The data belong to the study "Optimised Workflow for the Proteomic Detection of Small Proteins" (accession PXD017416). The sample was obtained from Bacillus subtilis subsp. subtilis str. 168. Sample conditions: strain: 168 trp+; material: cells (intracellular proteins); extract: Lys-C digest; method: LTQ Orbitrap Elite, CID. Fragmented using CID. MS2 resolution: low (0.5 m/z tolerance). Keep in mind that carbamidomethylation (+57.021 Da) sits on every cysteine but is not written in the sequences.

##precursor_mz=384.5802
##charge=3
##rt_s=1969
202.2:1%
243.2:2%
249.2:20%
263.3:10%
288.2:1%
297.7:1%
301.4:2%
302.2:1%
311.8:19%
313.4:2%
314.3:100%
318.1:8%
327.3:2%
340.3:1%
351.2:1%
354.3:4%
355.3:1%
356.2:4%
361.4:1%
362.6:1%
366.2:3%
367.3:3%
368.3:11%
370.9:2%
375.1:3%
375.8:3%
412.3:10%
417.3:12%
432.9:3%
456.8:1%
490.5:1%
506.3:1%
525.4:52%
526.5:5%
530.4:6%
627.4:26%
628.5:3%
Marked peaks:
mz,ion
417.3,y3 +ELR
530.4,y4 +I
627.4,y5 +P
314.3,y5²⁺
313.4,b3 +GRV
412.3,b4 +V
525.4,b5 +I
263.3,b5²⁺
311.8,b6²⁺ +P
368.3,b7²⁺ +I
432.9,b8²⁺ +E
526.5,b5 M+1
628.5,y5 M+1
Potential peptides:
1. GRVVIPIELR - 99%
Chemical formula: C52H94N16O13
Theoretical neutral mass: 1150.7186 Da
Precursor mass error: +0.1 ppm
Bond coverage: 6 of 9
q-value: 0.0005
Protein: Transition state regulatory protein AbrB (abrB, P08874)
Protein's organism: Bacillus subtilis
Precursor neutral mass: 1150.719 Da
Residues the ladder does not order: G1-V3, L9-R10